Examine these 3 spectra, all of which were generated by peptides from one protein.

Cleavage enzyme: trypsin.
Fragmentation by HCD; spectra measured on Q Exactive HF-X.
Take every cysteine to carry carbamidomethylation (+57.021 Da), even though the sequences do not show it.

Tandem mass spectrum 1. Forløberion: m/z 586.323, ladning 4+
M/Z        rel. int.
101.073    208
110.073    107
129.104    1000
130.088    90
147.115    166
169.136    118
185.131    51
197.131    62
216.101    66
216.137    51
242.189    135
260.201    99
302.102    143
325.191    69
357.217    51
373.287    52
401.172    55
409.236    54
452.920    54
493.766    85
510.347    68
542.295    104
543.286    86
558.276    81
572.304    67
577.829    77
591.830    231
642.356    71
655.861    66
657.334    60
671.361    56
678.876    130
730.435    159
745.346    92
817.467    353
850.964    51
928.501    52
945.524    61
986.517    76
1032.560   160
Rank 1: LKDGEVSKEPVQSQSGYHIIK
Estimated confidence: 0.99
Fragment matches: imm. Q = 101.073, imm. H = 110.073, y1-H2O = 129.104, y1-NH3 = 130.088, y1 = 147.115, internal PV-CO = 169.136, internal PV = 197.131, internal QS = 216.101, internal SK = 216.137, b2 = 242.189, y2 = 260.201, internal DGE = 302.102, internal PVQ = 325.191, b3 = 357.217, y3 = 373.287, internal DGEV = 401.172, y7++ = 409.236, y12+++ = 452.920, b9++ = 493.766, y4 = 510.347, b10++ = 542.295, b5 = 543.286, y10-NH3++ = 572.304, b11++ = 591.830, b6 = 642.356, b12++ = 655.861, b18+++ = 657.334, y12++ = 678.876, y6 = 730.435, y7 = 817.467, y15++ = 850.964, y8-NH3 = 928.501, y8 = 945.524, y9 = 1032.560

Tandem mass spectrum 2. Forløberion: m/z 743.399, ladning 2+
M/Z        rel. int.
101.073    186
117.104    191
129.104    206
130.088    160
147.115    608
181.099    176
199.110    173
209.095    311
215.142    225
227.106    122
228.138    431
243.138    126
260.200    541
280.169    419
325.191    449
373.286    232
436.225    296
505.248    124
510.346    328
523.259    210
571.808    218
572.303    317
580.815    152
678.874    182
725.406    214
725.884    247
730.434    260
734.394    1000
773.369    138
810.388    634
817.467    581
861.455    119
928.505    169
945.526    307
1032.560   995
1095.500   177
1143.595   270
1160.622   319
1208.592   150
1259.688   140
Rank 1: EPVQSQSGYHIIK
Estimated confidence: 0.99
Fragment matches: imm. Q = 101.073, y1-H2O = 129.104, y1-NH3 = 130.088, y1 = 147.115, a2 = 199.110, b2-H2O = 209.095, b2 = 227.106, internal VQ = 228.138, y2 = 260.200, internal PVQ = 325.191, y3 = 373.286, b4-H2O = 436.225, y4 = 510.346, b5-H2O = 523.259, y10-H2O++ = 571.808, y10-NH3++ = 572.303, y10++ = 580.815, y12++ = 678.874, y6 = 730.434, precursor-H2O++ = 734.394, y7 = 817.467, y8-NH3 = 928.505, y8 = 945.526, y9 = 1032.560, b10-H2O = 1095.500, y10-NH3 = 1143.595, y10 = 1160.622, b11-H2O = 1208.592, y11 = 1259.688

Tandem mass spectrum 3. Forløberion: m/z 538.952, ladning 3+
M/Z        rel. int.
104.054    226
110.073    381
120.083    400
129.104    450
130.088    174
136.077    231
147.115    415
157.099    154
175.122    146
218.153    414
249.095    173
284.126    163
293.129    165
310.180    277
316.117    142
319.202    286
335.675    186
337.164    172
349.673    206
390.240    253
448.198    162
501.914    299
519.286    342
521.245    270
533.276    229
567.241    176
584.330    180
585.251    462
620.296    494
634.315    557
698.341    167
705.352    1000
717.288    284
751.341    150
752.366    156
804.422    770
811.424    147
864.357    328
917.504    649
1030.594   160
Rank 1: M[+15.9949]TAQHILVADEATAK
Estimated confidence: 0.99
Fragment matches: imm. M = 104.054, imm. H = 110.073, y1-H2O = 129.104, y1-NH3 = 130.088, y1 = 147.115, y2 = 218.153, b2 = 249.095, b5-H2O++ = 284.126, b5++ = 293.129, internal ADE = 316.117, y3 = 319.202, b6++ = 349.673, y4 = 390.240, y5 = 519.286, precursor-NH3+++ = 533.276, b5-H2O = 567.241, y11++ = 584.330, b5 = 585.251, y6 = 634.315, b6 = 698.341, y7 = 705.352, y8 = 804.422, b7 = 811.424, y9 = 917.504, y10 = 1030.594

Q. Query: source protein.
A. Foldase protein PrsA (prsA, A0AAW9K2S6, Carnobacterium maltaromaticum).

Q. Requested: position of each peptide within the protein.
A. MTAQHILVADEATAK (140-154), LKDGEVSKEPVQSQSGYHIIK (206-226), EPVQSQSGYHIIK (214-226).

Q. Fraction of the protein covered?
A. Coverage by residue: 36 of 299 (12%).